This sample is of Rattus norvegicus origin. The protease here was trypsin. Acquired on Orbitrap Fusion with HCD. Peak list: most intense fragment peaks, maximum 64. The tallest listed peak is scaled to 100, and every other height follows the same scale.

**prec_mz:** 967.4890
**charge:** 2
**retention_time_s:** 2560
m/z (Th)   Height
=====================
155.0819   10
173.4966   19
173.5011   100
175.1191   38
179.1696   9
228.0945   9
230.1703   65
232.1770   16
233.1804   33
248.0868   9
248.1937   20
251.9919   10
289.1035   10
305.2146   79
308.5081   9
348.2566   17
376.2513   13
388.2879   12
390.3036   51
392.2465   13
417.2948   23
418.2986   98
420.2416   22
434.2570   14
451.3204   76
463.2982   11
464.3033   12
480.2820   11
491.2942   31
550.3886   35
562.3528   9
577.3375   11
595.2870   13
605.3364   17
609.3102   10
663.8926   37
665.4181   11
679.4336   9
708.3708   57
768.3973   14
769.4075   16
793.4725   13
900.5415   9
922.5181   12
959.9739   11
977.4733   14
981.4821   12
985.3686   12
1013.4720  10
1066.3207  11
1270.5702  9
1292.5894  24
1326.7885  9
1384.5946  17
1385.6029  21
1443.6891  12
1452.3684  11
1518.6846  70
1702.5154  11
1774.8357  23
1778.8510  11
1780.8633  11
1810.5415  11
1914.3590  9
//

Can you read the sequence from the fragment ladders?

The precursor, m/z 967.4890 with charge state 2+, has neutral mass 1932.963 Da.

y ions in order from the C-terminus, measured from water plus a proton (19.018):
y1 451.3204: +432.3026 = K(+304.21)
y2 550.3886: +99.0682 = V
y3 665.4181: +115.0295 = D
y4 793.4725: +128.0544 = Q
y5 922.5181: +129.0456 = E
y? 1443.6891: +521.1710 = a gap of unknown composition
Step from the final y ion to the whole peptide (MH+): 490.28 = W with the terminal +304.21

With a proton (1.007) as the starting point, the b ladder from the N-terminus reads:
b1 491.2942: +490.2869 = W with the terminal +304.21
b2 605.3364: +114.0422 = N
b3 768.3973: +163.0609 = Y
b? 1384.5946: +616.1973 = a gap of unknown composition
Going from the last b ion to the whole peptide (MH+ minus water): 531.37 = possibly K(+304.21) + V (order not shown)

From b 768.3973, y 922.5181 and the neutral mass: 244.06 = possibly D + E (order not shown)

The steps fix [+304.2071]-WNY<244.06>EQDVK[+304.2071], where a mass stands for residues that they leave open.

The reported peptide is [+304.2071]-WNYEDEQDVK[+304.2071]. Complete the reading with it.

ED accounts for the 244.06 gap (calc. 244.070).
Total: 1932.971 Da calculated, 1932.963 Da from the precursor.

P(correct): 99%
Matched peaks: 305.2146 is intact tag, 451.3204 is y1, 463.2982 is a1, 491.2942 is b1, 550.3886 is y2, 577.3375 is a2, 605.3364 is b2, 665.4181 is y3, 768.3973 is b3, 793.4725 is y4, 922.5181 is y5, 1384.5946 is b8, 1385.6029 is b8 isotope, 1443.6891 is y9